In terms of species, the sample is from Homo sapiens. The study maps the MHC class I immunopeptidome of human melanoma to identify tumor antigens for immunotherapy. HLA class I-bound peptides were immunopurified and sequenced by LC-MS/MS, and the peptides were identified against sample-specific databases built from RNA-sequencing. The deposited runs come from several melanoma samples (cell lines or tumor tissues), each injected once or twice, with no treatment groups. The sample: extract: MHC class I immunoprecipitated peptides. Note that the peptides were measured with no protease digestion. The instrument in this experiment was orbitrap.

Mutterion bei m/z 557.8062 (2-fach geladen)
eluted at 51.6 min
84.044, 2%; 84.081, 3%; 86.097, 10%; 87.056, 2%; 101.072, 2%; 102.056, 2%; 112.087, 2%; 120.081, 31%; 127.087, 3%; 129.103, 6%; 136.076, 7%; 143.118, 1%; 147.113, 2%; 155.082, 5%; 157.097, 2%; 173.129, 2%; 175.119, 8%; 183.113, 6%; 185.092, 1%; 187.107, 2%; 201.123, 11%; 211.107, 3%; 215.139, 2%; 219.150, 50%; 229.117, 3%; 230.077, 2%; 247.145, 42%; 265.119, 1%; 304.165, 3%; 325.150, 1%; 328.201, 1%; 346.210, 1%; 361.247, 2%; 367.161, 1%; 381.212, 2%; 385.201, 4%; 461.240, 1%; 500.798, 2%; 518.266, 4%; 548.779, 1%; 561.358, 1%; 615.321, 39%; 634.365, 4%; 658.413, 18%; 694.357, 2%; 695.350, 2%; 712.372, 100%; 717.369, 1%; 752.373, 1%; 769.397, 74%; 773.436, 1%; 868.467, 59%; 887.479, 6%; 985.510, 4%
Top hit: FVVGPPGGTQR
How sure: secure, 99%
Formula: C50H79N15O14
Mass error: +4.3 ppm
Intensity explained: 80%
Backbone bonds with an ion: 7 of 10
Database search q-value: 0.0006
Annotation:
175.119 y1
461.240 y4
518.266 y5
615.321 y6
712.372 y7
769.397 y8
385.201 y8++
868.467 y9
247.145 b2
346.210 b3
694.357 y7-H2O
695.350 y7-NH3
752.373 y8-NH3
328.201 b3-H2O
219.150 a2
127.087 GP-CO internal
129.103 VG-CO internal
155.082 GP internal
157.097 VG internal
84.044 Q-NH3 immonium
101.072 Q immonium
112.087 R-NH3 immonium
120.081 F immonium